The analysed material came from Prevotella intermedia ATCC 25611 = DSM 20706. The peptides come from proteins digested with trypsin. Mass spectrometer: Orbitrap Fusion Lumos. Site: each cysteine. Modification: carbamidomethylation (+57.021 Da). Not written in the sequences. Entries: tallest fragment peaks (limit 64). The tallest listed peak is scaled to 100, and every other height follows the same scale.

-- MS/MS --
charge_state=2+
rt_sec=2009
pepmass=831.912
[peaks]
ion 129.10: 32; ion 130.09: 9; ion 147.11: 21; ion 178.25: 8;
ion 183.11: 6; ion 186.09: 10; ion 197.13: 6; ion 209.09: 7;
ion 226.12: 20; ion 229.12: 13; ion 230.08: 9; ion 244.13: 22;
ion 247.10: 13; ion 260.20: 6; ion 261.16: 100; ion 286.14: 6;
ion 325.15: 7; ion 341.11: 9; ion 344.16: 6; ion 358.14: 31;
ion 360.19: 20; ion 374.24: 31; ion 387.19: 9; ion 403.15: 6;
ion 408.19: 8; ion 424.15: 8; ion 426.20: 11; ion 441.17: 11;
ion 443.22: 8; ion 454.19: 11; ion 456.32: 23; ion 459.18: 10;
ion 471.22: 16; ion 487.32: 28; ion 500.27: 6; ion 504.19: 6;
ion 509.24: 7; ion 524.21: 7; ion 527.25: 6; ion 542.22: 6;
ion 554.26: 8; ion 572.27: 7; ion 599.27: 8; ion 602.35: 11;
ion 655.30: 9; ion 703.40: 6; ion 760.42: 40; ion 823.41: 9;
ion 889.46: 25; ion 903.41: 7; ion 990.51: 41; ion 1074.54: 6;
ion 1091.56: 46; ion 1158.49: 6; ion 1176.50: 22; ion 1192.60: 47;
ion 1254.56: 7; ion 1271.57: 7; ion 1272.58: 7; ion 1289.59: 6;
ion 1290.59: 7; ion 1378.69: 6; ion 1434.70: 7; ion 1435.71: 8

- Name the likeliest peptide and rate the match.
  LN[+0.9840]GGQTTTEGTDLINK (almost certain, 98%)

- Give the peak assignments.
  147.11: y1
261.16: y2
374.24: y3
487.32: y4
602.35: y5
703.40: y6
760.42: y7
889.46: y8
990.51: y9
1091.56: y10
1192.60: y11
1434.70: y14
229.12: b2
286.14: b3
471.22: b5
572.27: b6
903.41: b9
1176.50: b12
1289.59: b13
129.10: y1-H2O
130.09: y1-NH3
244.13: y2-NH3
325.15: b4-H2O
454.19: b5-NH3
554.26: b6-H2O
655.30: b7-H2O
1158.49: b12-H2O
1271.57: b13-H2O
443.22: a5
186.09: GQ internal
230.08: N[+0.9840]GG internal
344.16: GGQT internal
358.14: N[+0.9840]GGQ internal
387.19: GTDL internal
403.15: EGTD internal
1272.58: b13-H2O M+1
1290.59: b13 M+1
1435.71: y14 M+1

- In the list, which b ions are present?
  b2, b3, b5, b6, b9, b12 and b13.

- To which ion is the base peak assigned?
  m/z 261.16 is assigned as y2, that is, the last 2 residues (NK), charge 1+.